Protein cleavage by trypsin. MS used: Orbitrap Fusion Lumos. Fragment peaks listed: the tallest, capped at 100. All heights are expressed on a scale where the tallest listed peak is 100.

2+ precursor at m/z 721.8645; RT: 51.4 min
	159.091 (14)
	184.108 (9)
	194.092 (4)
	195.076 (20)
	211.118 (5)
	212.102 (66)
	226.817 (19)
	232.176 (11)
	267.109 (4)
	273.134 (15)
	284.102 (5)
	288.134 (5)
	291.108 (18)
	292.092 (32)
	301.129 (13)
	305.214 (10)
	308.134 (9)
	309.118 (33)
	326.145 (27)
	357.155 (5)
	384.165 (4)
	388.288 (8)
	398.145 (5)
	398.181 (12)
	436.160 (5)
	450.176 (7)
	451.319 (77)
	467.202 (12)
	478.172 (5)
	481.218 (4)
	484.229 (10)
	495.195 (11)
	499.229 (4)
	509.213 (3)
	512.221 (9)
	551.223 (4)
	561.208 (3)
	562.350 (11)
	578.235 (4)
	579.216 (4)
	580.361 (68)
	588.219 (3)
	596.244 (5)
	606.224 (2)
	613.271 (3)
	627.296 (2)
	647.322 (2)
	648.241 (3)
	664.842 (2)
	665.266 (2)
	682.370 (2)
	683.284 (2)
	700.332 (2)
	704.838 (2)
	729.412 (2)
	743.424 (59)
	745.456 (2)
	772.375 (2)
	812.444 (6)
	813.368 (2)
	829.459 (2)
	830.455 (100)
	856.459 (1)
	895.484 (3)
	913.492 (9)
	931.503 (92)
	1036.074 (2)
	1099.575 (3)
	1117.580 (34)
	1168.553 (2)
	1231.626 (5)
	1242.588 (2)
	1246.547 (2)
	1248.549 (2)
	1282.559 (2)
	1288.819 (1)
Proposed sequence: NPNWTSYEK[TMTpro]
Confidence: high, 99%
Could also be: -
Chemical formula: C59[13C]7H96N14[15N]2O20
Monoisotopic mass: 1441.7162 Da
Explained intensity: 78%
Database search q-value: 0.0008
Observed mass: 1441.714 Da
Labelled peaks:
m/z 159.091: imm. W
m/z 184.108: a2+
m/z 194.092: b2-H2O+
m/z 195.076: b2-NH3+
m/z 212.102: b2+
m/z 273.134: NW-CO internal
m/z 288.134: WT internal
m/z 301.129: NW internal
m/z 305.214: whole tag
m/z 308.134: b3-H2O+
m/z 309.118: b3-NH3+
m/z 326.145: b3+
m/z 398.181: PNW internal
m/z 451.319: y1+
m/z 484.229: a4+
m/z 495.195: b4-NH3+
m/z 499.229: PNWT internal
m/z 512.221: b4+
m/z 562.350: y2-H2O+
m/z 580.361: y2+
m/z 596.244: b5-NH3+
m/z 613.271: b5+
m/z 664.842: y8++
m/z 743.424: y3+
m/z 812.444: y4-H2O+
m/z 830.455: y4+
m/z 913.492: y5-H2O+
m/z 931.503: y5+
m/z 1099.575: y6-H2O+
m/z 1117.580: y6+
m/z 1231.626: y7+